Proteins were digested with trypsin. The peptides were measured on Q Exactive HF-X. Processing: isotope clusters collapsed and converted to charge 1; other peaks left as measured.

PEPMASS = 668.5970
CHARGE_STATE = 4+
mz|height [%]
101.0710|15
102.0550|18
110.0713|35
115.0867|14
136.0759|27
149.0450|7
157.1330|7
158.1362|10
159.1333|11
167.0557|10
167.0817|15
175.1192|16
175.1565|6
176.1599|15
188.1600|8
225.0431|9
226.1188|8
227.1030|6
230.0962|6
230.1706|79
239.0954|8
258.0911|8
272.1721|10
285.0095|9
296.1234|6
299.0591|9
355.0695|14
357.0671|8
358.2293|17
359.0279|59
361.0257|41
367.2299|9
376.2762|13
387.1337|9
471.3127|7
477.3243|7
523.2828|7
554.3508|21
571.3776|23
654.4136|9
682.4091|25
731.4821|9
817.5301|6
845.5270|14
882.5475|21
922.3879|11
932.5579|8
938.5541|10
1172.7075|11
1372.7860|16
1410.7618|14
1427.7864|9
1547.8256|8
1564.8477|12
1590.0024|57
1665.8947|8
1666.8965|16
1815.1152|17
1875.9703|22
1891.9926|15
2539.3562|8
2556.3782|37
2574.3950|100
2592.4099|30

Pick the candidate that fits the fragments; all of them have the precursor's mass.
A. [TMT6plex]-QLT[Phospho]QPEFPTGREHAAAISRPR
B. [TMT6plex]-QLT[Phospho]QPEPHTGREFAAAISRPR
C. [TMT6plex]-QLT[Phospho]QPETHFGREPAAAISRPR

Option C: [TMT6plex]-QLT[Phospho]QPETHFGREPAAAISRPR.

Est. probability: 99%
Fragment matches:
101.0710  imm(Q)
102.0550  imm(E)
110.0713  imm(H)
175.1192  y1
230.1706  intact tag
272.1721  y2
358.2293  b1
471.3127  b2
554.3508  b3-H3PO4
682.4091  b4-H3PO4
938.5541  y9
1410.7618  y13-NH3
1427.7864  y13
1547.8256  y14-NH3
1564.8477  y14
1665.8947  y15
1891.9926  y17